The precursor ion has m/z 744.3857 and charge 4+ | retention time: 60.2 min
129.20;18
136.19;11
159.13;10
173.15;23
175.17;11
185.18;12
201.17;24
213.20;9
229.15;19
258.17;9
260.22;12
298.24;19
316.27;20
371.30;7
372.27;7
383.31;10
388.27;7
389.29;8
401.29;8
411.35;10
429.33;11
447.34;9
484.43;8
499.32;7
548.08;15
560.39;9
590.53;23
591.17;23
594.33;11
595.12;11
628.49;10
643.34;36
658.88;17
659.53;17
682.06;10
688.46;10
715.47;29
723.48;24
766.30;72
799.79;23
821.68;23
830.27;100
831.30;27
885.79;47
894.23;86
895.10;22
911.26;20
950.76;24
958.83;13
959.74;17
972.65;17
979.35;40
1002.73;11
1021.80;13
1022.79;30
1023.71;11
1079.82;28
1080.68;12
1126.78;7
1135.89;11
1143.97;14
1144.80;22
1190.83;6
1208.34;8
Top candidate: IDSLMQENSGLQQTLESVRAEKEQLK [secure, 99%]
Modified residues: none | Calculated mass: 2973.5077 Da | Precursor mass error: +2.0 ppm | Explained intensity: 51% | Taxon: Mus musculus
Matched peaks:
129.20;18 (y1-18)
136.19;11 (?)
159.13;10 (?)
173.15;23 (?)
175.17;11 (?)
185.18;12 (?)
201.17;24 (a2)
213.20;9 (?)
229.15;19 (b2)
258.17;9 (?)
260.22;12 (y2)
298.24;19 (b3-18)
316.27;20 (b3)
371.30;7 (y3-17)
372.27;7 (?)
383.31;10 (?)
388.27;7 (y3)
389.29;8 (?)
401.29;8 (a4)
411.35;10 (?)
429.33;11 (b4)
447.34;9 (?)
484.43;8 (?)
499.32;7 (y4-18)
548.08;15 (?)
560.39;9 (b5)
590.53;23 (?)
591.17;23 (?)
594.33;11 (y10^2)
595.12;11 (?)
628.49;10 (?)
643.34;36 (?)
658.88;17 (y11^2 or b12^2)
659.53;17 (?)
682.06;10 (?)
688.46;10 (b6)
715.47;29 (y12^2)
723.48;24 (?)
766.30;72 (y13^2)
799.79;23 (?)
821.68;23 (?)
830.27;100 (y14^2 or b15^2)
831.30;27 (?)
885.79;47 (?)
894.23;86 (y15^2)
895.10;22 (?)
911.26;20 (?)
950.76;24 (y16^2)
958.83;13 (?)
959.74;17 (?)
972.65;17 (?)
979.35;40 (y17^2)
1002.73;11 (?)
1021.80;13 (?)
1022.79;30 (y18^2)
1023.71;11 (?)
1079.82;28 (y19^2)
1080.68;12 (?)
1126.78;7 (?)
1135.89;11 (?)
1143.97;14 (y20^2)
1144.80;22 (?)
1190.83;6 (?)
1208.34;8 (y21^2)

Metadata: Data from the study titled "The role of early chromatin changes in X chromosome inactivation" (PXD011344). Species sampled: Mus musculus. Recorded for this sample: strain: TX1072 female embryonic stem cell line or derived clone; material: embryonic stem cell nuclear extract; extract: anti-FLAG immunoprecipitation, on-bead digest. Proteolysis was carried out with trypsin. Peptides were fragmented with HCD and the spectra were recorded on Orbitrap Fusion. Low-resolution MS/MS; allow 0.5 m/z on fragment masses.